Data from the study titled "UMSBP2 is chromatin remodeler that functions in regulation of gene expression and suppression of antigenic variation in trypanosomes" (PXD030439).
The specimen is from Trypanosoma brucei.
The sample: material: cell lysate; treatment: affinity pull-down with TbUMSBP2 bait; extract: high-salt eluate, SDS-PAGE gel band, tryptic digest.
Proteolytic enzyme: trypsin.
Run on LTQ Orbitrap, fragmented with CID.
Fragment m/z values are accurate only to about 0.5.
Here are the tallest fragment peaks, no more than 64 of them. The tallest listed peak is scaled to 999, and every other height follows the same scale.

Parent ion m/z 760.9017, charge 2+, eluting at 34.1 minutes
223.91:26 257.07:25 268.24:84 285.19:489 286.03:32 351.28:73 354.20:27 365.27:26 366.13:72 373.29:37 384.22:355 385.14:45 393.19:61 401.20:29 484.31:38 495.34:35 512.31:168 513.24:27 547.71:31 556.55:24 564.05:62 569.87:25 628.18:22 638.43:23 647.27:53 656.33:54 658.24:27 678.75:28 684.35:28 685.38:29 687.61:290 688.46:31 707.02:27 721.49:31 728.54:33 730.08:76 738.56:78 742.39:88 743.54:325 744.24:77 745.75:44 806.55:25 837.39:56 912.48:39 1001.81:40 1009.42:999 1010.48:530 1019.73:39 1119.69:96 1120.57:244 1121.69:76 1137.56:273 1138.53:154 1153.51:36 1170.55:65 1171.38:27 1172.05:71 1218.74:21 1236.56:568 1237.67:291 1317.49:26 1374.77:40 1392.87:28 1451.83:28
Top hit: FHVQPEVYGIFGK (0.99)
Mods: none
Molecular formula: C74H105N17O18
Calculated mass: 1519.7823 Da
Share of listed intensity explained: 78%
Bond coverage: 10 of 12
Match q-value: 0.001
Species: Trypanosoma brucei
Stretches of unproven order: Y8-I10
What each peak is:
m/z 257.07: a(2)
m/z 268.24: b(2)-NH3
m/z 285.19: b(2)
m/z 351.28: y(3)
m/z 366.13: b(3)-H2O
m/z 384.22: b(3)
m/z 385.14: b(3) 13C
m/z 484.31: a(4)
m/z 495.34: b(4)-NH3
m/z 512.31: b(4)
m/z 513.24: b(4) 13C
m/z 684.35: y(6)
m/z 687.61: y(12) 2+
m/z 721.49: b(6)-NH3
m/z 738.56: b(6)
m/z 837.39: b(7)
m/z 912.48: y(8)
m/z 1009.42: y(9)
m/z 1010.48: y(9) 13C
m/z 1119.69: y(10)-H2O
m/z 1120.57: y(10)-NH3
m/z 1121.69: y(10)-NH3 13C
m/z 1137.56: y(10)
m/z 1138.53: y(10) 13C
m/z 1153.51: b(10)-NH3
m/z 1170.55: b(10)
m/z 1171.38: b(10) 13C
m/z 1218.74: y(11)-H2O
m/z 1236.56: y(11)
m/z 1237.67: y(11) 13C
m/z 1317.49: b(11)
m/z 1374.77: b(12)